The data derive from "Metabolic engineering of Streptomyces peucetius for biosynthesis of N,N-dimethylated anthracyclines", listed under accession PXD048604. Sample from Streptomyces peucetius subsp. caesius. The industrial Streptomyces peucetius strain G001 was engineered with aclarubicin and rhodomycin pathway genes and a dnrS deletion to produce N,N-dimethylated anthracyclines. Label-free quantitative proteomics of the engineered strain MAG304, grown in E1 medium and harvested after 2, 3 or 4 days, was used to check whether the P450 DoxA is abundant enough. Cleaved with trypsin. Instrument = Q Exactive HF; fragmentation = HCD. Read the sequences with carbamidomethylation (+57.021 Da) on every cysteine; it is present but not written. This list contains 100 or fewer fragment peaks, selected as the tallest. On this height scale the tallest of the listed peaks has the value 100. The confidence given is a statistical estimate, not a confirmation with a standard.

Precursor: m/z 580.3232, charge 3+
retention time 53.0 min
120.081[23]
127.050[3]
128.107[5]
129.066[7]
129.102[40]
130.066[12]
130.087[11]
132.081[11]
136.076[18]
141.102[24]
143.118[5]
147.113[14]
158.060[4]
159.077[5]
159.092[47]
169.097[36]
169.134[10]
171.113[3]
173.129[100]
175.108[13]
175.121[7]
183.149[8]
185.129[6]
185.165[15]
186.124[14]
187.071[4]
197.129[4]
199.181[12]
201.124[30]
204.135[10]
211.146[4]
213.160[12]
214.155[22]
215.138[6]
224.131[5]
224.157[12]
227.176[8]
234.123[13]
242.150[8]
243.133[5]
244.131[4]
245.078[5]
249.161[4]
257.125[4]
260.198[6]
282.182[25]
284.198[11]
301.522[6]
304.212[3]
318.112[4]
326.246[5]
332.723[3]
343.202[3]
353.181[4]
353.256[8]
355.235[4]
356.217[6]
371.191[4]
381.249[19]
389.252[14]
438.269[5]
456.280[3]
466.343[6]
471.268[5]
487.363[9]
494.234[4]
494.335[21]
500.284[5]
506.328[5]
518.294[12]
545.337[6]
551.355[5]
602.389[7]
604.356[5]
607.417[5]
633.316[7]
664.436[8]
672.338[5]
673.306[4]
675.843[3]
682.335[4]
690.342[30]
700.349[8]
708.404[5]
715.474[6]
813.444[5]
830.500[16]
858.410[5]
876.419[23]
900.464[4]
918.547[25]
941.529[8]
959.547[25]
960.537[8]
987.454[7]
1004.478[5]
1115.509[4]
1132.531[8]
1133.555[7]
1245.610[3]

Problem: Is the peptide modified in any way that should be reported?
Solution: The answer is no.

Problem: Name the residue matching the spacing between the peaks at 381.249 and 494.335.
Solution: The gap equals 113.086 and corresponds to leucine or isoleucine (L/I), which has a residue mass of 113.084.

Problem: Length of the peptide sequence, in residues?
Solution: The peptide has 17 residues.

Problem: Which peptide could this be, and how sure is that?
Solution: PALVLLGAQWGDEGKGK [confident]

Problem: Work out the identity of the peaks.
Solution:
y1: 147.113
y2: 204.135
y4: 389.252
y5: 518.294
y6: 633.316
y7: 690.342
y8: 876.419
y9: 1004.478
y11: 1132.531
y12: 1245.610
b2: 169.097
b3: 282.182
b4: 381.249
b5: 494.335
b6: 607.417
b7: 664.436
y1-H2O: 129.102
y1-NH3: 130.087
y2-H2O: 186.124
y5-H2O: 500.284
y7-H2O: 672.338
y7-NH3: 673.306
y8-H2O: 858.410
y9-NH3: 987.454
y9-NH3^2+: 494.234
y11-NH3: 1115.509
a2: 141.102
a4: 353.256
LGA internal: 242.150
GAQ internal: 257.125
ALV internal: 284.198
LVL internal: 326.246
LLGA internal: 355.235
immonium W: 159.092

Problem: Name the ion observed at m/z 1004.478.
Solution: Assignment for m/z 1004.478: y9, i.e. the last 9 residues (QWGDEGKGK), charge 1+.

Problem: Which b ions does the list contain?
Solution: b2, b3, b4, b5, b6 and b7.

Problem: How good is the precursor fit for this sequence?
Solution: Theoretical m/z = 580.3211, thus error = +3.7 ppm.